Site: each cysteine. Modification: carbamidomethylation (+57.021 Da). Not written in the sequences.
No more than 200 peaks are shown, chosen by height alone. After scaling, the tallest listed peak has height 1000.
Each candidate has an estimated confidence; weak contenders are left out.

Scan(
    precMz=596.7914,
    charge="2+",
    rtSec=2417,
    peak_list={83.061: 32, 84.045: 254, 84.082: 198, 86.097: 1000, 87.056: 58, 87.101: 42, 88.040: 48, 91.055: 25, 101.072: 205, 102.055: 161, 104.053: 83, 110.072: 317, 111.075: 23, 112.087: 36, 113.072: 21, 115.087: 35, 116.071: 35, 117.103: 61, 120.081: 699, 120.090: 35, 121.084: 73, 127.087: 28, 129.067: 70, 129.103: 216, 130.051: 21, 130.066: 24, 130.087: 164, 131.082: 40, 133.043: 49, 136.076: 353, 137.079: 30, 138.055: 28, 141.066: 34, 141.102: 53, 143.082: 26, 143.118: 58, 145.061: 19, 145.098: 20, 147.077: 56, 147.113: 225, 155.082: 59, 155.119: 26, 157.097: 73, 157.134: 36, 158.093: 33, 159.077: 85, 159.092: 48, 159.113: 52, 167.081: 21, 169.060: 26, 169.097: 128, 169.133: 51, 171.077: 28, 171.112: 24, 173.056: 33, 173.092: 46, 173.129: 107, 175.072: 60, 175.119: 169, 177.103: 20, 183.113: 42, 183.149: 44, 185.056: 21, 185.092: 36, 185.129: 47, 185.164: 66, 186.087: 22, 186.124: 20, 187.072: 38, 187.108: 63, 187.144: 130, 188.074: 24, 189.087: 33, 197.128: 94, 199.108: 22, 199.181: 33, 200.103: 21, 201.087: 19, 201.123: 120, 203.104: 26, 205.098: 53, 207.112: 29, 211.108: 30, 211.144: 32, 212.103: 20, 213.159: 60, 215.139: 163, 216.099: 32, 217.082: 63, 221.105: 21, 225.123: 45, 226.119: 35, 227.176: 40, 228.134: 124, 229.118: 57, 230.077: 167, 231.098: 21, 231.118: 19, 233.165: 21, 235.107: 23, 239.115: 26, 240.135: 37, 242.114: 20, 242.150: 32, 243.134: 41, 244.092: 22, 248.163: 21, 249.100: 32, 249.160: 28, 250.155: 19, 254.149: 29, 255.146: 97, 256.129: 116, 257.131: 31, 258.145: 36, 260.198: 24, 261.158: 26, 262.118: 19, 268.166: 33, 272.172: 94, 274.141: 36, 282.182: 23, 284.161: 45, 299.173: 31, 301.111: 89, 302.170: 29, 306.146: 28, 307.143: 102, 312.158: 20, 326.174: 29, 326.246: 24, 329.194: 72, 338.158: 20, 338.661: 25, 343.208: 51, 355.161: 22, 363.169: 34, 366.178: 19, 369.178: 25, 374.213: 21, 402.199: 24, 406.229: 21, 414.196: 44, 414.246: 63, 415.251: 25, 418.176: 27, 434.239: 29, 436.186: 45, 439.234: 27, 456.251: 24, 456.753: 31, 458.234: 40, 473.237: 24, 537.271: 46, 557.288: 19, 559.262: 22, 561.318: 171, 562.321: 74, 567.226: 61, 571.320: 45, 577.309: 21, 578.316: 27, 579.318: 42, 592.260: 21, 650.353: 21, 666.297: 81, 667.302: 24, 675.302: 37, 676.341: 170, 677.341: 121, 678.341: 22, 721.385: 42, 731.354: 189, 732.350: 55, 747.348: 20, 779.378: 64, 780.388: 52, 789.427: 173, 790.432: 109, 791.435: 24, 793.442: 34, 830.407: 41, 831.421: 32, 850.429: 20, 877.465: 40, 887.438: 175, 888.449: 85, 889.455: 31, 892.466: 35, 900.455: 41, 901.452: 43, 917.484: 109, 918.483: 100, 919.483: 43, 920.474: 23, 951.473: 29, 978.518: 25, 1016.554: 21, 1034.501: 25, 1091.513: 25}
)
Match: TGFGVCIEGPR (0.90)
PTMs: only the fixed ones | Calculated mass: 1191.5706 Da | Bonds covered: 9 of 10 | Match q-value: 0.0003 | Observed mass: 1191.568 Da | Order not shown by the fragments: T1-G2
Ion assignments: imm. E-H2O 84.045, imm. L/I 86.097, imm. L/I iso1 87.101, imm. E 102.055, imm. R-NH3 112.087, imm. F 120.081, imm. F iso1 121.084, a2 131.082, imm. C(cam) 133.043, b2-H2O 141.066, y1-NH3 158.093, b2 159.077, y1 175.119, y2-NH3 255.146, int. GFG 262.118, y2 272.172, b3 306.146, y3 329.194, b4 363.169, y6²⁺ 366.178, y4 458.234, y10-H2O²⁺ 537.271, y5 571.320, y6 731.354, y8 887.438, y9 1034.501
Further peaks fit a co-eluting peptide: DGGALIVMECK, charge 2, m/z 596.79; its peaks: y1 147.113, b2 173.056, b3 230.077, y2 307.143, b5 414.196, y3 436.186, y4 567.226, y5 666.297, y6 779.378, y7 892.466

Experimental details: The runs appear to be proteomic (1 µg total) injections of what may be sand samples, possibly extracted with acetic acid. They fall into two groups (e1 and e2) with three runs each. The sample was digested using trypsin. Peptides were fragmented with HCD.